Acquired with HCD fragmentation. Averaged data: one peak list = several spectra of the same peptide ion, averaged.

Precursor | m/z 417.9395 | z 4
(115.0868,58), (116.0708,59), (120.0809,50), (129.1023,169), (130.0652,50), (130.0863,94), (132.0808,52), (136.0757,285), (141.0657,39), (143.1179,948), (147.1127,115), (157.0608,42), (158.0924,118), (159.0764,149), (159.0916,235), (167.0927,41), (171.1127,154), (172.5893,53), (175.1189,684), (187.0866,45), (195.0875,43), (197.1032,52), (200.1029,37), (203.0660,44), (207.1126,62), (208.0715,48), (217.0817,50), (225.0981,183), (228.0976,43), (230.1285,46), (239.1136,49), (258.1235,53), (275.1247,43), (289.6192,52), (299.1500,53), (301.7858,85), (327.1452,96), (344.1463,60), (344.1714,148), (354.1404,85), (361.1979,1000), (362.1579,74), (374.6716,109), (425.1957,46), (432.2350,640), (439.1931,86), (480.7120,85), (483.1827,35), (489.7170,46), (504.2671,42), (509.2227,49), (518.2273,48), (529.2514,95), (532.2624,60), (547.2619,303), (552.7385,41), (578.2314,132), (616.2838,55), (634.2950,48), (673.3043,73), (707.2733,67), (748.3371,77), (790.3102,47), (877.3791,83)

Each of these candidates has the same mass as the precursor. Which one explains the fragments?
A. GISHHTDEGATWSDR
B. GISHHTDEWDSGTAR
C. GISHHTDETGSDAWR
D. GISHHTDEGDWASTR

Which one? C, GISHHTDETGSDAWR. Series b and y, matched ions: 7 for A, 7 for B, 13 for C and 7 for D.

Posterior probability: 99%
Identified fragments: 141.07 is internal-TG-H2O; 143.12 is a2; 158.09 is y1-NH3; 159.08 is internal-TG; 159.09 is Imm-W; 171.11 is b2; 172.59 is y2-NH3++; 175.12 is y1; 197.10 is internal-SH-CO; 203.07 is internal-SD; 217.08 is internal-TD; 225.10 is internal-SH; 230.13 is internal-AW-CO; 239.11 is internal-HT; 258.12 is internal-AW; 275.12 is internal-HH; 344.15 is internal-SHH-H2O; 344.17 is y2-NH3; 354.14 is internal-HTD; 361.20 is y2; 362.16 is internal-SHH; 374.67 is b7++; 432.24 is y3; 439.19 is b8++; 480.71 is b9-H2O++; 483.18 is internal-HTDE; 489.72 is b9++; 504.27 is a5; 509.22 is b10-H2O++; 518.23 is b10++; 529.25 is y4-H2O; 532.26 is b5; 547.26 is y4; 552.74 is b11-H2O++; 616.28 is y5-H2O; 634.30 is y5; 673.30 is y6-H2O; 748.34 is b7; 877.38 is b8